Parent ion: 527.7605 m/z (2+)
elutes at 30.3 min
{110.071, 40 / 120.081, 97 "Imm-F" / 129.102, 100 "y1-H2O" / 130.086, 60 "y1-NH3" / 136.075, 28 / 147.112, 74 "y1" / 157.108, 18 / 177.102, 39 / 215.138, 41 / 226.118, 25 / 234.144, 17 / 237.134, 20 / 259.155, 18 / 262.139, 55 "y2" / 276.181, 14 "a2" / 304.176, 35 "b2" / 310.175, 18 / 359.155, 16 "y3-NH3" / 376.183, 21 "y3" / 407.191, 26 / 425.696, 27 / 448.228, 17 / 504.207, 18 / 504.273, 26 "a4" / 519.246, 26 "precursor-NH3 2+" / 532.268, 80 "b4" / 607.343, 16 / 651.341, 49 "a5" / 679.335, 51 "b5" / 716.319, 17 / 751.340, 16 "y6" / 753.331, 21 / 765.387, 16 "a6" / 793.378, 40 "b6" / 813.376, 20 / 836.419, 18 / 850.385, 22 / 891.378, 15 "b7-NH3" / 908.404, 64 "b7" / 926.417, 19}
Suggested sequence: RFPMFNDK, high, 99%
Mods: none; Theoretical neutral mass: 1053.5066 Da; Mass error: -0.1 ppm; Explained intensity: 64%; Cleavages seen: 5 of 7; Precursor neutral mass: 1053.506 Da; Residues the ladder does not order: R1-F2, P3-M4

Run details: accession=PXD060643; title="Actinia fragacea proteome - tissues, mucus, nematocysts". Sample species: Actinia fragacea. Recorded for this sample: extract: SDT buffer protein extract, trypsin digest. Proteins were cut into peptides with trypsin. Tandem mass spectra were obtained on Q Exactive HF by means of HCD fragmentation.